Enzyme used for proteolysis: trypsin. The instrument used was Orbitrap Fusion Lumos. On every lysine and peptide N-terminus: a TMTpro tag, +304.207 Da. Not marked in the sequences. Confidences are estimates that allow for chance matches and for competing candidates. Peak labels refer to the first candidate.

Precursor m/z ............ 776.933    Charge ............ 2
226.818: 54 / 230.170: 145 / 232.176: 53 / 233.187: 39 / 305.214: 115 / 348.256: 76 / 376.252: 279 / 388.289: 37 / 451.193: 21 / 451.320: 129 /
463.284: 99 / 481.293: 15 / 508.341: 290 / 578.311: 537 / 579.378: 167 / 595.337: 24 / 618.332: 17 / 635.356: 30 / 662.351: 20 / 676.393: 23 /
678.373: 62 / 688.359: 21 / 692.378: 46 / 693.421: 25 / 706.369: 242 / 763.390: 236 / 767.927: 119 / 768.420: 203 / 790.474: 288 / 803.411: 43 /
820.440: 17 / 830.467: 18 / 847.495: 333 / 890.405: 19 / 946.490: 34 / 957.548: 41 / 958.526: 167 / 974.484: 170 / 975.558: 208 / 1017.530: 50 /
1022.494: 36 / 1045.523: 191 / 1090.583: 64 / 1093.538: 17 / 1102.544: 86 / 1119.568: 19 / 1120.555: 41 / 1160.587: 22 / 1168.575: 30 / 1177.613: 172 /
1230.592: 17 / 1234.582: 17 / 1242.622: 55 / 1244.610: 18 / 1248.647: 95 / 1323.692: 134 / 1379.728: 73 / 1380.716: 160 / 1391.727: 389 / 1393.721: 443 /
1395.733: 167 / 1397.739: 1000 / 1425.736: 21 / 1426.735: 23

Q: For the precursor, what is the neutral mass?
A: Neutral mass: 1551.851 Da; formula: (m/z − 1.00728) × 2.

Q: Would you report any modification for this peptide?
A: No, nothing to report.

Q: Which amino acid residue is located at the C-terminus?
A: Lysine, K.

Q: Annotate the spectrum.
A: 578.311 -> b3, 847.495 -> y6, 508.341 -> y2, 790.474 -> y5, 376.252 -> b1, 706.369 -> b4, 763.390 -> b5, 975.558 -> y7, 768.420 -> prec-NH3^2, 1045.523 -> b8, 1177.613 -> y9, 974.484 -> b7, 579.378 -> y3, 958.526 -> y7-NH3, 451.320 -> y1, 767.927 -> prec-H2O^2, 305.214 -> cleaved tag, 463.284 -> b2, 1102.544 -> b9, 348.256 -> a1, 1090.583 -> y8, 678.373 -> a4, 1017.530 -> a8, 946.490 -> a7, 693.421 -> y4, 676.393 -> y4-NH3, 1160.587 -> y9-NH3, 688.359 -> b4-H2O, 830.467 -> y6-NH3

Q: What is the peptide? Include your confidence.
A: ASDQGPNAGK, high, 99%

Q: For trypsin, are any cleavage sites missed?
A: No, none.

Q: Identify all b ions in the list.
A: b1, b2, b3, b4, b5, b7, b8 and b9.

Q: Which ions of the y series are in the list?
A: y1, y2, y3, y4, y5, y6, y7, y8 and y9.